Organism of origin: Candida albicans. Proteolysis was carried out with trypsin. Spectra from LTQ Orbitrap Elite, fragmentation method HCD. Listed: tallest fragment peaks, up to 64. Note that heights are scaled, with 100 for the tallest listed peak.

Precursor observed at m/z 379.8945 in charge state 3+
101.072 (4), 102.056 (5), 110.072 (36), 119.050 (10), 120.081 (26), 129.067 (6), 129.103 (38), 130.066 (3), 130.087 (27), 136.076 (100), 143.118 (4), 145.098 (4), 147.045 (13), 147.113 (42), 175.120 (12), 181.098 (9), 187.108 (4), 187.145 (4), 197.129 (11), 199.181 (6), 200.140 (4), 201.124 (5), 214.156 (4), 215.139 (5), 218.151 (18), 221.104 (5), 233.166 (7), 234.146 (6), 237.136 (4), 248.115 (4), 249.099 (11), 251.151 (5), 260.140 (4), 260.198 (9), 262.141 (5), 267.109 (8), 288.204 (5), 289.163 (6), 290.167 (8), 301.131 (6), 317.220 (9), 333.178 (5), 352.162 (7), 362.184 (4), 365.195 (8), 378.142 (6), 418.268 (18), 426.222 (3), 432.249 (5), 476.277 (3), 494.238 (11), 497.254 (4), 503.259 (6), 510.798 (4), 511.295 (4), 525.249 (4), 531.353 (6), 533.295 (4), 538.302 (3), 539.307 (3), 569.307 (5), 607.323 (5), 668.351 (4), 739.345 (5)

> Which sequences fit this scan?
1. VQHEIITGLK: 99%

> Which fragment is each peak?
Imm-Q 101.072, Imm-E 102.056, Imm-H 110.072, y1-18 129.103, y1-17 130.087, y1 147.113, a2 200.140, y4-17^2 201.124, y2 260.198, y3 317.220, b3 365.195, y4 418.268, b4 494.238, y9-18^2 510.798, y9-18^2 iso1 511.295, y5 531.353, b5 607.323

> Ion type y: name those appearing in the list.
y1, y2, y3, y4 and y5.

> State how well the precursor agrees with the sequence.
A theoretical m/z of 379.8924 puts the error at +5.5 ppm.

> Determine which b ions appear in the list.
b3, b4 and b5.